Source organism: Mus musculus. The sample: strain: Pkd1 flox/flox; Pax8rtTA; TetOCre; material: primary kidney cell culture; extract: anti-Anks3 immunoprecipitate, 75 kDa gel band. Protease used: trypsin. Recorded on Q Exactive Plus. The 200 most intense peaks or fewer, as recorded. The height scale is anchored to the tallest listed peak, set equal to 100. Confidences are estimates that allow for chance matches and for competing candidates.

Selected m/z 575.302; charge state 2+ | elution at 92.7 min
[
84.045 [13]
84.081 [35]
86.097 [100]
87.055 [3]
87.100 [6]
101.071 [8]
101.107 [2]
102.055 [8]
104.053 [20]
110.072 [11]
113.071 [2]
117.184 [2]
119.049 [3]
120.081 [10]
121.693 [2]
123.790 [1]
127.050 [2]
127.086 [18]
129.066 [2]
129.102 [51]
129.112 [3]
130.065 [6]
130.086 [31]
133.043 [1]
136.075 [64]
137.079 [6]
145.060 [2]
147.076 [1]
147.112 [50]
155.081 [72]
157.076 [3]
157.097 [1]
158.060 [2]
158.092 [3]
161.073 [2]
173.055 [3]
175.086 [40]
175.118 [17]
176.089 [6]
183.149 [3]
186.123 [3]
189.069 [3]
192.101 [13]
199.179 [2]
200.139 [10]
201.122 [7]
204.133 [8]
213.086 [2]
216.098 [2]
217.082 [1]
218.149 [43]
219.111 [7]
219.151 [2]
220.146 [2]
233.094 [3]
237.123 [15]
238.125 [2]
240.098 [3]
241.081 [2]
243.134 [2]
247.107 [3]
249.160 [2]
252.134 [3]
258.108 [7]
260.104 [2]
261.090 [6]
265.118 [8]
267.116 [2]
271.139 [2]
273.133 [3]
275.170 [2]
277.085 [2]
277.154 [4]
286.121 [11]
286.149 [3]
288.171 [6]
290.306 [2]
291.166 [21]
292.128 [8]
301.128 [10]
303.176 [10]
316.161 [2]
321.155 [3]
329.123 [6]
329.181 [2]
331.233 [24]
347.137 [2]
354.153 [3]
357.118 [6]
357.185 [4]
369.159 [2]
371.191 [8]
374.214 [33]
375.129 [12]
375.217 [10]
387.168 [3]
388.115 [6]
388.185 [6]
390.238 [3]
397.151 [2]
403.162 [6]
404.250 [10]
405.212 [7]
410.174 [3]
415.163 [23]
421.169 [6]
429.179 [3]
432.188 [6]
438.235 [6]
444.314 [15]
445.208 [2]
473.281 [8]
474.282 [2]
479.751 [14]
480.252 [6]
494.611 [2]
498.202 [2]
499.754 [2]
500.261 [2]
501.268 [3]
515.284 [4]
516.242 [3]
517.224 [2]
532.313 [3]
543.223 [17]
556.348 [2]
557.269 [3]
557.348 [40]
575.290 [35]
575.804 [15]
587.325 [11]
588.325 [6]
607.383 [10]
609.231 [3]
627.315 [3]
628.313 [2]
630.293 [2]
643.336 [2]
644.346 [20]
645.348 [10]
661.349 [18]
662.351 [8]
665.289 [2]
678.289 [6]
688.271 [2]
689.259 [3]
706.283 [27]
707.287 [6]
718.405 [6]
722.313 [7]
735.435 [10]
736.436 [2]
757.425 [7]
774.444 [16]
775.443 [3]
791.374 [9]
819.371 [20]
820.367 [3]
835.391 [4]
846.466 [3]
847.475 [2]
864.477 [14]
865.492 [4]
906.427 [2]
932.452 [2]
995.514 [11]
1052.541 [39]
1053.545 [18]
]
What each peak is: y1 = 147.112 | y2 = 218.149 | y3 = 331.233 | y4 = 444.314 | y5 = 607.383 | y6 = 735.435 | y7 = 864.477 | y8 = 995.514 | y9 = 1052.541 | b2 = 155.081 | b3 = 286.121 | b4 = 415.163 | b5 = 543.223 | b6 = 706.283 | b7 = 819.371 | b8 = 932.452 | y1-18 = 129.102 | y1-17 = 130.086 | y2-18 = 200.139 | y2-17 = 201.122 | y6-17 = 718.405 | y7-18 = 846.466 | b4-18 = 397.151 | b6-18 = 688.271 | b6-17 = 689.259 | a2 = 127.086 | a4 = 387.168 | a6 = 678.289 | a7 = 791.374 | internal GM-28 = 161.073 | internal GM = 189.069 | internal ME-28 = 233.094 | internal EQ-18 = 240.098 | internal YL-28 = 249.160 | internal EQ = 258.108 | internal ME = 261.090 | internal YL = 277.154 | internal QY = 292.128 | internal YLL = 390.238 | internal EQY-18 = 403.162 | internal QYL = 405.212 | internal EQY = 421.169 | imm E-18 = 84.045 | imm K-17 = 84.081 | imm L/I = 86.097 | imm Q = 101.071 | imm K = 101.107 | imm E = 102.055 | imm M = 104.053 | imm Y = 136.075 | imm L/I 13C = 87.100 | imm Y 13C = 137.079 | y2 13C = 219.151 | b6 13C = 707.287 | y6 13C = 736.436 | b7 13C = 820.367 | y7-18 13C = 847.475 | y9 13C = 1053.545
Suggested sequence: PGMEQYLLAK
Estimated confidence: 99%
Not ruled out: -
Modified residues: none; Elemental formula: C52H84N12O15S; Share of listed intensity explained: 57%; Observed mass: 1148.589 Da